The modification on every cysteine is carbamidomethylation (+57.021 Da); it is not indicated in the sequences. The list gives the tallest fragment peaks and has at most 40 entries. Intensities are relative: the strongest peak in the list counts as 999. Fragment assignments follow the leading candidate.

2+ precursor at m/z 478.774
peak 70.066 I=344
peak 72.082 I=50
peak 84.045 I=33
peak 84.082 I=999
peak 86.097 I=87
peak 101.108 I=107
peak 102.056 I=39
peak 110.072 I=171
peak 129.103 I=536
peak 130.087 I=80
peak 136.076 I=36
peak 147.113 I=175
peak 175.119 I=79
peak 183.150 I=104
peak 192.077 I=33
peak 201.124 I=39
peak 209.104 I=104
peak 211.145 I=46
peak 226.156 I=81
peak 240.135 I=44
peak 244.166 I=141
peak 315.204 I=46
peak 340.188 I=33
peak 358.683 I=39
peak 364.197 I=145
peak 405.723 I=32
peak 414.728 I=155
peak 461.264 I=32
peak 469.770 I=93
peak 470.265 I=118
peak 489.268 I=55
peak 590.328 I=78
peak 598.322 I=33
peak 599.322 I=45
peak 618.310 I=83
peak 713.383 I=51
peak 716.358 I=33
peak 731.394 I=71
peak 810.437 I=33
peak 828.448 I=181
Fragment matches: y1 +K = 147.113, y2 +P = 244.166, y5 +TGS = 489.268, y6 +E = 618.310, y7 +I = 731.394, y8 +P = 828.448, y8²⁺ = 414.728, b2 +KP = 226.156, b7 = 713.383, b8 +P = 810.437, b8²⁺ = 405.723, y1-H2O = 129.103, y1-NH3 = 130.087, a1 = 101.108, precursor-H2O²⁺ = 469.770, precursor-NH3²⁺ = 470.265, PI-CO internal = 183.150, PI internal = 211.145, PIE internal = 340.188, imm(P) = 70.066, imm(E-H2O) = 84.045, imm(K-NH3) = 84.082, imm(L/I) = 86.097, imm(E) = 102.056
Sequence: KPIETGSPK (99%)
Chemical formula: C42H73N11O14 | Monoisotopic mass: 955.5338 Da | Bond coverage: 6 of 8 | Observed mass: 955.533 Da | Order not fixed by the main ion series: T5-S7

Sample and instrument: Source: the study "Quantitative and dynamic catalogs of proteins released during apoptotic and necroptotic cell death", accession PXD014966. Sampled organism(s): Homo sapiens. Protease for the digest: trypsin. The technique used to fragment the peptides was HCD.